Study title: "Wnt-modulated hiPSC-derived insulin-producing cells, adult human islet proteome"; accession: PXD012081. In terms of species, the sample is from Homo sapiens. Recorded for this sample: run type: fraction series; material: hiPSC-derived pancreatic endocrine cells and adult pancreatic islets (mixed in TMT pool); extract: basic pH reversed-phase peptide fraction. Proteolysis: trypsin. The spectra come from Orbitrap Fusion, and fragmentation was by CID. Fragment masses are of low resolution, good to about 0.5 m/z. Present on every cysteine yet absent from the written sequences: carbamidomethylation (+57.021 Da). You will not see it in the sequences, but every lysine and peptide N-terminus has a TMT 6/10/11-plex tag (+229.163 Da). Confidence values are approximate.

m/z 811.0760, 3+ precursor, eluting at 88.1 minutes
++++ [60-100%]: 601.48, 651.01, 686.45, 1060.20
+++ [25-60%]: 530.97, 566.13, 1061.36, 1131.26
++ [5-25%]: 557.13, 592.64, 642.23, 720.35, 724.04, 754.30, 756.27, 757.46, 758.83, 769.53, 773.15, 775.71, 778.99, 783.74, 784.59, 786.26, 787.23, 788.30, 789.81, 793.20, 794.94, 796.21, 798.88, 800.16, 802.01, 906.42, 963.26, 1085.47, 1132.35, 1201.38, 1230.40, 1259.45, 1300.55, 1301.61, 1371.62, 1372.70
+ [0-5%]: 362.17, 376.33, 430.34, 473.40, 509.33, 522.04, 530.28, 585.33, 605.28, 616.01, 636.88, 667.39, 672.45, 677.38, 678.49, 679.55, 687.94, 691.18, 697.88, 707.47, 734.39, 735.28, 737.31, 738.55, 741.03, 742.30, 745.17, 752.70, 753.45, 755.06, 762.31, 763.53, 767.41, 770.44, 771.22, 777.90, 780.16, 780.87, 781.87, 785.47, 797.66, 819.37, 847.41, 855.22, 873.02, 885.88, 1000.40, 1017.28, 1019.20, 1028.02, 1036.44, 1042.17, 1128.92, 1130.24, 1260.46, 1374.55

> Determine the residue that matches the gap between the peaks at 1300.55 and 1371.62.
The spacing of 71.07 matches alanine (A), whose residue mass is 71.04.

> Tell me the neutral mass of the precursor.
2430.206 Da, i.e. (m/z − 1.00728) × 3.

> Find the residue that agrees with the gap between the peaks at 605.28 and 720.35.
Spacing 115.07 -> aspartate (D), residue mass 115.03.

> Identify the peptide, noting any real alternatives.
SISSSNPDLAVAPGSVDDEVSR (high)

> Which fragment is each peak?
{"605.28": "y5", "720.35": "y6", "819.37": "y7", "906.42": "y8", "963.26": "y9", "1060.20": "y10", "530.97": "y10^2+", "1131.26": "y11", "566.13": "y11^2+", "1230.40": "y12", "691.18": "b5", "1017.28": "b8", "1201.38": "b10", "601.48": "b10^2+", "1300.55": "b11", "1371.62": "b12", "686.45": "b12^2+", "788.30": "b6-17", "651.01": "b11^2+ or y13^2+", "1061.36": "y10 13C", "1132.35": "y11 13C", "1372.70": "b12 13C"}

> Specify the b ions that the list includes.
b5, b8, b10, b11 and b12.